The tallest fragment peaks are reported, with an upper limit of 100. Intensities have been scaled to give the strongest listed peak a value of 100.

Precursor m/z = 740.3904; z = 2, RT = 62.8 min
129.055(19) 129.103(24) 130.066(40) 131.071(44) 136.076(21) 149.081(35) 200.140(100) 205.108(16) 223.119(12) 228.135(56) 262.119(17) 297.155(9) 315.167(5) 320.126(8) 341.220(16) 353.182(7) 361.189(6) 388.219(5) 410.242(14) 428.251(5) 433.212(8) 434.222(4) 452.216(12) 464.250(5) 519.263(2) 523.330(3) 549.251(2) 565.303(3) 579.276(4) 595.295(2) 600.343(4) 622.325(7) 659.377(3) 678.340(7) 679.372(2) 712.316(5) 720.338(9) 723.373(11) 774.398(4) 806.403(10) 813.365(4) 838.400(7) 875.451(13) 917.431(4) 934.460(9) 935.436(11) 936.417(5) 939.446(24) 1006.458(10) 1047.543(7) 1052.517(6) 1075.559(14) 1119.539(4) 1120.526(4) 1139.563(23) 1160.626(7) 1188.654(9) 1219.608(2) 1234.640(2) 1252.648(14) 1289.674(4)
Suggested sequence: NILSITDTGIGM[Oxidation]TK
ID confidence: almost certain
Alternatives: none in contention
Mods: oxidation on M12
Calculated mass: 1478.7650 Da
Precursor error: +0.8 ppm
Backbone bonds with an ion: 9 of 13
From protein: Endoplasmin, putative (PF3D7_1222300, Q8I0V4)
Ion assignments:
  452.216 y4
  565.303 y5
  622.325 y6
  723.373 y7
  838.400 y8
  939.446 y9
  1139.563 y11
  1252.648 y12
  228.135 b2
  341.220 b3
  428.251 b4
  129.103 y1-H2O
  388.219 y4-CH4SO
  659.377 y7-CH4SO
  353.182 y7-H2O(2+)
  774.398 y8-CH4SO
  875.451 y9-CH4SO
  1075.559 y11-CH4SO
  1188.654 y12-CH4SO
  1234.640 y12-H2O
  410.242 b4-H2O
  523.330 b5-H2O
  200.140 a2

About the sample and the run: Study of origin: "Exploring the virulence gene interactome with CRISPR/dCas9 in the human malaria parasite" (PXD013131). organism=Plasmodium falciparum 3D7. Recorded for this sample: strain: 3D7. For digestion, trypsin was used. Fragmentation: HCD; instrument: Q Exactive HF-X.